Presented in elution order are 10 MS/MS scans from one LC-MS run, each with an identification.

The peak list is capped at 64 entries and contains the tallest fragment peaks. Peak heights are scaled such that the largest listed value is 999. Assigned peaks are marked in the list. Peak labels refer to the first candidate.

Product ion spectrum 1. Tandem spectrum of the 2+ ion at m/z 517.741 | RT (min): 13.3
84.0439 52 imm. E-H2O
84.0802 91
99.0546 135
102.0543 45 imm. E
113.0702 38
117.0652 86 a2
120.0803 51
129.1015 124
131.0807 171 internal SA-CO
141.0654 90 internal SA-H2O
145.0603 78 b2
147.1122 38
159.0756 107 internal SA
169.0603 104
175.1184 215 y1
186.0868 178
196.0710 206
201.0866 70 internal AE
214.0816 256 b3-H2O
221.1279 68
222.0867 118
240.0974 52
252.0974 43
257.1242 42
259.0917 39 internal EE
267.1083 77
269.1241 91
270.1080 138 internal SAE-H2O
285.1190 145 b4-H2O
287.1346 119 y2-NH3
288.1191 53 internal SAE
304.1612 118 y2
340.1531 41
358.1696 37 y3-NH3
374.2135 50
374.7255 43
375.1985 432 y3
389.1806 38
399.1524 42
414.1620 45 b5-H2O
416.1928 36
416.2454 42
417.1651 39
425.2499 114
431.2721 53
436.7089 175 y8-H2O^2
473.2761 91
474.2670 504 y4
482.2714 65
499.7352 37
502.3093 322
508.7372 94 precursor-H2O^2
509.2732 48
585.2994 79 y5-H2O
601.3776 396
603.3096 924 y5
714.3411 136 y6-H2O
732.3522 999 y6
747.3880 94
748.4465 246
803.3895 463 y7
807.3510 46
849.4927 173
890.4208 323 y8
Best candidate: GSSAEEVAER
ID confidence: almost certain, 99%
Not ruled out: n/a
Mods: none; Matched intensity: 63%; Bond coverage: 8 of 9; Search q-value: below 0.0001; Source protein: ATP phosphoribosyltransferase (KIW84_015875, A0A9D5H1A3); Position in protein: 373-382; Species: Pisum sativum

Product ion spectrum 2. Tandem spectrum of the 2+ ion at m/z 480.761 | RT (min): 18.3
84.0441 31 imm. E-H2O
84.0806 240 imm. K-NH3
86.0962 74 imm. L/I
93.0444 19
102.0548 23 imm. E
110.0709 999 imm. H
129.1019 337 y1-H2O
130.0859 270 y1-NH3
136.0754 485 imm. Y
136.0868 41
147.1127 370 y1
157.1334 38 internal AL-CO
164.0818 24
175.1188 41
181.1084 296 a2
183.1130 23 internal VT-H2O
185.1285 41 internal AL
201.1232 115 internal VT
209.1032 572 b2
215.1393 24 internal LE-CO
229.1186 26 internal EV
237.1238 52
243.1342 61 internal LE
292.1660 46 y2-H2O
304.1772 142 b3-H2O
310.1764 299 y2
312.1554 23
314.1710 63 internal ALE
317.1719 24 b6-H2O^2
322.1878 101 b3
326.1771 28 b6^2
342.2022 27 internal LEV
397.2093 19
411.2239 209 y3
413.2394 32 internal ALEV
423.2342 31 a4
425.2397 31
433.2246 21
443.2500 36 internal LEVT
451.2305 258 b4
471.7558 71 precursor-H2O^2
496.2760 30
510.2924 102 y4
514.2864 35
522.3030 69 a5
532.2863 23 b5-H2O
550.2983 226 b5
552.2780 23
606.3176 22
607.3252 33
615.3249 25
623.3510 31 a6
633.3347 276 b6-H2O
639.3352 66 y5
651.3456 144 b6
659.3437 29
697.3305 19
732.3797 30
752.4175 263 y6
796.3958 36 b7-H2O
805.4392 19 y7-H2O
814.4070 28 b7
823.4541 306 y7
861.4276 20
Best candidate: HALEVTYK
ID confidence: almost certain, 99%
Not ruled out: n/a
Mods: none; Matched intensity: 93%; Bond coverage: 7 of 7; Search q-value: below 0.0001; Source protein: Nuclease associated modular domain-containing protein (KIW84_072495, A0A9D4ZV72); Position in protein: 341-348; Species: Pisum sativum

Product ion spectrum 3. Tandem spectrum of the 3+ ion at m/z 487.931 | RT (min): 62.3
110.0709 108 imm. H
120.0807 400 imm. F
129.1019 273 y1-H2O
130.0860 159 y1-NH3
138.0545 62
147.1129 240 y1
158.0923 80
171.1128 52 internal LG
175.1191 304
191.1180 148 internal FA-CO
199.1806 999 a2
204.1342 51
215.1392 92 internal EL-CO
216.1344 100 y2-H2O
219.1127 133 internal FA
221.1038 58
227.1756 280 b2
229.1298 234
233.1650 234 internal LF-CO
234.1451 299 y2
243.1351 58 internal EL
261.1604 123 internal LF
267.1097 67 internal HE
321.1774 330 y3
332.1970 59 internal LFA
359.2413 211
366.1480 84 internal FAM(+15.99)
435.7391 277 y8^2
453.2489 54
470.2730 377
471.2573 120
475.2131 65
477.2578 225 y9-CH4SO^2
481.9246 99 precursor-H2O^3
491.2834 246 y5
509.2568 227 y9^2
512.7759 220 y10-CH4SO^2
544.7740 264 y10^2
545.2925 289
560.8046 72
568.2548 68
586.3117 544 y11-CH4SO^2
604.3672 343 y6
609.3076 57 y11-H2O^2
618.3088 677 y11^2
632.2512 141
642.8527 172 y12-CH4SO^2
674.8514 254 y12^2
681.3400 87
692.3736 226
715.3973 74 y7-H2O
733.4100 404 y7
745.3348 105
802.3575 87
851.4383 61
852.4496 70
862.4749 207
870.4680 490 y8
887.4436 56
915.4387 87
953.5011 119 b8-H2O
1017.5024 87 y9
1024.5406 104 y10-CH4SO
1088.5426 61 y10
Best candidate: ILFAM(+15.99)HELGLSSK
ID confidence: almost certain, 99%
Not ruled out: n/a
Mods: oxidation on M5; Matched intensity: 74%; Bond coverage: 11 of 12; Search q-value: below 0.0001

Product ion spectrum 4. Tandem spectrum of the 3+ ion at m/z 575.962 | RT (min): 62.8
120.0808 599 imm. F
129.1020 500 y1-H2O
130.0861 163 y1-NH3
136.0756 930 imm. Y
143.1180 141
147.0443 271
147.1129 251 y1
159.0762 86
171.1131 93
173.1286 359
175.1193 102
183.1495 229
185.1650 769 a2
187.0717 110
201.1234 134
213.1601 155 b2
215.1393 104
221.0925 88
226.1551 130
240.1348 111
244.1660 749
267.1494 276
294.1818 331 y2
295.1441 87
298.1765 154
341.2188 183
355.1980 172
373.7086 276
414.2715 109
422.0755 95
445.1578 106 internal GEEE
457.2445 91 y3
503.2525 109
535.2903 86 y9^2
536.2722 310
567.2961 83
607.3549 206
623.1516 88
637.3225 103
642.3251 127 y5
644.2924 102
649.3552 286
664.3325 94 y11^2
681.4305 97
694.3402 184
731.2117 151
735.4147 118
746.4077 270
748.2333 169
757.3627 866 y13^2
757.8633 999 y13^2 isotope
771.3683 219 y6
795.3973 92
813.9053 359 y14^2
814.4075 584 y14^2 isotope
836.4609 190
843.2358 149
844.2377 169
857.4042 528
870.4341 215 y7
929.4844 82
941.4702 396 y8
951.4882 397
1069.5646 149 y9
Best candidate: VLGEEEKAVENAYFK
ID confidence: almost certain, 99%
Not ruled out: n/a
Mods: none; Matched intensity: 50%; Bond coverage: 11 of 14; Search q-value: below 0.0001; Source protein: F1F0-ATPase inhibitor protein (KIW84_074404, A0A9D4ZWU1); Position in protein: 22-36; Species: Pisum sativum

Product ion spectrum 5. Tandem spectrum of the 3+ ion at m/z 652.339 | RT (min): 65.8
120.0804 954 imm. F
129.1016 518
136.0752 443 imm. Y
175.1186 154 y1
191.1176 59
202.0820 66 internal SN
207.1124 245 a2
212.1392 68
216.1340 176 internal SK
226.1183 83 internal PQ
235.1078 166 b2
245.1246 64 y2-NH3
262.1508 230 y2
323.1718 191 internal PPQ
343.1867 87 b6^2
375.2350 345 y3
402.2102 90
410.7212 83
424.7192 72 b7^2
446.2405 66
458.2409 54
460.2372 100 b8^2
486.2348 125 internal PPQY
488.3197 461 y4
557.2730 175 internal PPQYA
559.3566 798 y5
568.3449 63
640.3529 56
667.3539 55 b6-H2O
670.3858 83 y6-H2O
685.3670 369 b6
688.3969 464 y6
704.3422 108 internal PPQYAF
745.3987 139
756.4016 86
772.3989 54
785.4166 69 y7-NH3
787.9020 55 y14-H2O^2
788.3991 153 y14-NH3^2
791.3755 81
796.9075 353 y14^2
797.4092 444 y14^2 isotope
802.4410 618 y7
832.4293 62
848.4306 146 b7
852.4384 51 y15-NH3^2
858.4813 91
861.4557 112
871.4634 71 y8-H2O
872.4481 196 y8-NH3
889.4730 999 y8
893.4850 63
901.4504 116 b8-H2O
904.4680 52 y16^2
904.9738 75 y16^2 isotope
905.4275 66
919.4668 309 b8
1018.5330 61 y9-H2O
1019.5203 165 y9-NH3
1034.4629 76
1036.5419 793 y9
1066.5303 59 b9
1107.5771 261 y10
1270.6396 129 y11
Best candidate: FSKPPQYAFSNEALISR
ID confidence: almost certain, 99%
Not ruled out: n/a
Mods: none; Matched intensity: 86%; Bond coverage: 14 of 16; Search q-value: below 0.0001; Source protein: ARC6 IMS domain-containing protein (KIW84_060142, A0A9D4W021); Position in protein: 114-130; Species: Pisum sativum

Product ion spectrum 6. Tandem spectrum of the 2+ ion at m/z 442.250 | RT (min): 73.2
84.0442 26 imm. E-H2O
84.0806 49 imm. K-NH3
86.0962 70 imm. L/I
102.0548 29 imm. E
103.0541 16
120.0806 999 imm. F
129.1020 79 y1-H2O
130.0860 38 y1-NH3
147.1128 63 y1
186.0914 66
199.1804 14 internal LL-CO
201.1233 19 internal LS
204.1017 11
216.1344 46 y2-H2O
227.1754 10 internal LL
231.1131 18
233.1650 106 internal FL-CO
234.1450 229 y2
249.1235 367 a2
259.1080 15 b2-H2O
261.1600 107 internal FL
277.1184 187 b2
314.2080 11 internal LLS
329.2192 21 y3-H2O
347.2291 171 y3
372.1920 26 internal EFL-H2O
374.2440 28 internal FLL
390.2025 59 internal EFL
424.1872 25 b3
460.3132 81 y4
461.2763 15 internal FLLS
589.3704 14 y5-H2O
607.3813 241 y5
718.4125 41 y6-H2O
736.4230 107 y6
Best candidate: FEFLLSK
ID confidence: almost certain, 99%
Not ruled out: n/a
Mods: none; Matched intensity: 97%; Bond coverage: 6 of 6; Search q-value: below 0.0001

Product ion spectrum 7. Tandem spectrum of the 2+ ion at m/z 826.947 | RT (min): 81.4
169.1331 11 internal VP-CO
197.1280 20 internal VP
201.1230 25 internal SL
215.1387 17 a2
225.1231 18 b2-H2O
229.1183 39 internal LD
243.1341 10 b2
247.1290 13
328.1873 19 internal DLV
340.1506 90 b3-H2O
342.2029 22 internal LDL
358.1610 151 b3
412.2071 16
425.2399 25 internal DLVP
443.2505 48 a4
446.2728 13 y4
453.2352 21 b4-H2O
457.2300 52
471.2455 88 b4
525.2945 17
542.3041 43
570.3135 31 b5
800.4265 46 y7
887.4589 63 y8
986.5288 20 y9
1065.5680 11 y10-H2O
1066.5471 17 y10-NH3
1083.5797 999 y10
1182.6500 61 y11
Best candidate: ELDLVPVSPQESLAR
ID confidence: almost certain, 99%
Not ruled out: n/a
Mods: none; Matched intensity: 93%; Bond coverage: 8 of 14; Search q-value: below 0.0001; Source protein: Ferritin (KIW84_021039, A0A9D4Y7B2); Position in protein: 103-117; Species: Pisum sativum

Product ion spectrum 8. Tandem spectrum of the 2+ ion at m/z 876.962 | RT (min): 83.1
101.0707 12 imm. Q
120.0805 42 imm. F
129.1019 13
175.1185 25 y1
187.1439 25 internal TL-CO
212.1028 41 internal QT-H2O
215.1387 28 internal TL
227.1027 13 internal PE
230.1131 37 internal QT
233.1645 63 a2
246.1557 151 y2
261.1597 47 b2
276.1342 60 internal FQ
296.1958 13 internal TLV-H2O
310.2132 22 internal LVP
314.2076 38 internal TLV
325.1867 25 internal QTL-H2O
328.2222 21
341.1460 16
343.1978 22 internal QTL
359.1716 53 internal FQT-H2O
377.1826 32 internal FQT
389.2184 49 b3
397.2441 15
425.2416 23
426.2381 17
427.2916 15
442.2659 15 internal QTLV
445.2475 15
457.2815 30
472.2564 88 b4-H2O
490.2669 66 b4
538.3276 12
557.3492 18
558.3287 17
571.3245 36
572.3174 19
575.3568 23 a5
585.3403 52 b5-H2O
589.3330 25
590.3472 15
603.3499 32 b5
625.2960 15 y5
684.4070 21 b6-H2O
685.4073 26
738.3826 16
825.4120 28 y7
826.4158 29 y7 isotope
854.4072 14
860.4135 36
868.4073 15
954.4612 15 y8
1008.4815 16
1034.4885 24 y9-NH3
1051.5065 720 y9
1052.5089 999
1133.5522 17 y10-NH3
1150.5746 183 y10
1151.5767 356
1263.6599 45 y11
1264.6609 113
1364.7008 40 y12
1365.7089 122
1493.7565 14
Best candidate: IFQTLVPETVYTDAR
ID confidence: almost certain, 99%
Not ruled out: n/a
Mods: none; Matched intensity: 52%; Bond coverage: 10 of 14; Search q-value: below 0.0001; Source protein: Uncharacterized protein (KIW84_015818, A0A9D5H117); Position in protein: 139-153; Species: Pisum sativum

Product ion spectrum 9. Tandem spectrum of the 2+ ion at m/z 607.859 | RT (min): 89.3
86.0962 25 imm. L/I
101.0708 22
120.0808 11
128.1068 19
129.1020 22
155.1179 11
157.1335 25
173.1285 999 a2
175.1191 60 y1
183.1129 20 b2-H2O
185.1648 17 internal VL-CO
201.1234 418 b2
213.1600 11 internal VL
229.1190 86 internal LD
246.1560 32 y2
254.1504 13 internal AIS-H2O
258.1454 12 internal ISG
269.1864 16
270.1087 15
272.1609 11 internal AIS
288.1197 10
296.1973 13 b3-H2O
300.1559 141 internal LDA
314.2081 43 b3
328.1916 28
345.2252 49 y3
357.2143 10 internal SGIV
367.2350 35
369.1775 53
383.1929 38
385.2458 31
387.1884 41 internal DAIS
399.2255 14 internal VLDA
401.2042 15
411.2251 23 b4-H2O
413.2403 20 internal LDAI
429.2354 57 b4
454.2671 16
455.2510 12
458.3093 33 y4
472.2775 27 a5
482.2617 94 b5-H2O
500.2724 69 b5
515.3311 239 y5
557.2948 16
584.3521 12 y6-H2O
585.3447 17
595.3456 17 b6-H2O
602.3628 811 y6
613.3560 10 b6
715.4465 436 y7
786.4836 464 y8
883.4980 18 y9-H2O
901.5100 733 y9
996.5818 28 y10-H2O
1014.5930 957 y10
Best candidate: TVLDAISGIVAR
ID confidence: almost certain, 99%
Not ruled out: n/a
Mods: none; Matched intensity: 94%; Bond coverage: 10 of 11; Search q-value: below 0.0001; Source protein: Uncharacterized protein (KIW84_076701, A0A9D4W0K0); Position in protein: 312-323; Species: Pisum sativum

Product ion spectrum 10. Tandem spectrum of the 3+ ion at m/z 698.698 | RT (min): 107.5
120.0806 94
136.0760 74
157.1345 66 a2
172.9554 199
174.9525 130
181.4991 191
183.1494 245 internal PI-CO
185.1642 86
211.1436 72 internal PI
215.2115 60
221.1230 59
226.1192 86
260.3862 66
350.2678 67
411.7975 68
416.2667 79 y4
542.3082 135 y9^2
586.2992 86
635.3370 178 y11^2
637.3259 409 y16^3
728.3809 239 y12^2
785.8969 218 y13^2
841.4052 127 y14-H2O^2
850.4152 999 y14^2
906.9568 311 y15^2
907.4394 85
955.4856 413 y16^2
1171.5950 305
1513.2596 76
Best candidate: LAPIEDWADLWRPDLAGR
ID confidence: highly likely, 90%
Not ruled out: n/a
Mods: none; Matched intensity: 67%; Bond coverage: 8 of 17; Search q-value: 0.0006; Source protein: Uncharacterized protein (KIW84_043268, A0A9D5AUG2); Position in protein: 300-317; Species: Pisum sativum

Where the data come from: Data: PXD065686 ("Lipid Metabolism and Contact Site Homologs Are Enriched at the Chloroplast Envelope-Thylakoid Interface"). Sample: Lathyrus oleraceus. The sample: material: chloroplast membrane fraction; extract: sucrose gradient membrane fraction, in-gel tryptic digest. Proteins were cut into peptides with trypsin. Instrument used: Orbitrap Eclipse.